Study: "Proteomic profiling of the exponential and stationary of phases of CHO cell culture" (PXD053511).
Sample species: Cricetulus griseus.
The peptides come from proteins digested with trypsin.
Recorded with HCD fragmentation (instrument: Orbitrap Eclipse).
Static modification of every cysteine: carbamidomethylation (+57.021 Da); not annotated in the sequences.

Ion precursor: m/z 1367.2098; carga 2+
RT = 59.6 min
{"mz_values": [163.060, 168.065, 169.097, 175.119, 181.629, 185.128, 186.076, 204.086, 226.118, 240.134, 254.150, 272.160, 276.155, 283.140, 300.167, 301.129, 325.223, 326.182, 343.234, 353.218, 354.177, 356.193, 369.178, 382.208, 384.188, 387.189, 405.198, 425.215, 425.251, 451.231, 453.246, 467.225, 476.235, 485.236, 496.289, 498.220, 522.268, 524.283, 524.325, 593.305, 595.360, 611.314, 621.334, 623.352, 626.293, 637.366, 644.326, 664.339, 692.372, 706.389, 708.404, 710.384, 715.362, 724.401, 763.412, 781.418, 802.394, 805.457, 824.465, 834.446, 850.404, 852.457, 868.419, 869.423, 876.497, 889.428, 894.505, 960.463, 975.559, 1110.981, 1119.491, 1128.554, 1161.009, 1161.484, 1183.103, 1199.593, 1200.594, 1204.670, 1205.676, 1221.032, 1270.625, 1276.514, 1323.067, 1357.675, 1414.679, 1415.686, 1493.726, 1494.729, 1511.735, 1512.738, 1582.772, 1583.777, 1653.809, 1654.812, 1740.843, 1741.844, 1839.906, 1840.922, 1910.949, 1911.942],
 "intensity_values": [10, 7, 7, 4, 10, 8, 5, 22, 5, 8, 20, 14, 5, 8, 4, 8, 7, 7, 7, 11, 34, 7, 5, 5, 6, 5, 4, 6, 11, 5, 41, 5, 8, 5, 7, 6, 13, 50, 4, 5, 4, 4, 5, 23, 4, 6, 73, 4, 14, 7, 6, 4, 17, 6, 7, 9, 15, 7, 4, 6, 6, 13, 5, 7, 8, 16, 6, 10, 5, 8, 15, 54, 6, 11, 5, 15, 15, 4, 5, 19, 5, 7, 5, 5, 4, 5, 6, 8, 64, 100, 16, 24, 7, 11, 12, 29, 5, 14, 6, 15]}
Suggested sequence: LASVPAGGAVAVSAAPGSAAPAASSAPAAEEK (confident, 99%)
Modifications: none
Chemical formula: C117H193N33O42
Mass error: +2.5 ppm
Backbone bonds with an ion: 21 of 31
From protein: Large ribosomal subunit protein P2 (Rplp2, A0A9J7JIC7)
Measured neutral mass: 2732.405 Da
Residues whose order the peaks leave open: L1-A2, V4-A9, G17-S18, P21-A22, P27-A28, E31-K32
Explained peaks:
y2	276.155
y3	405.198
y4	476.235
y6	644.326
y7	715.362
y8	802.394
y9	889.428
y10	960.463
y12	1128.554
y13	1199.593
y14	1270.625
y16	1414.679
y17	1511.735
y18	1582.772
y19	1653.809
y20	1740.843
y21	1839.906
y22	1910.949
b2	185.128
b3	272.160
b9	724.401
b11	894.505
y3-H2O	387.189
y17-H2O	1493.726
b3-H2O	254.150
b4-H2O	353.218
b9-H2O	706.389
b10-H2O	805.457
b11-H2O	876.497
b12-H2O	975.559
b15-H2O	1204.670
PAG internal	226.118
AAP internal	240.134
PAGG internal	283.140
PAGGA internal	354.177
PAAE internal	369.178
PGSAA internal	384.188
PAGGAV internal	453.246
PAASSA internal	485.236
PAAEE internal	498.220
y13 isotope	1200.594
b15-H2O isotope	1205.676
y16 isotope	1415.686
y17-H2O isotope	1494.729
y17 isotope	1512.738
y18 isotope	1583.777
y19 isotope	1654.812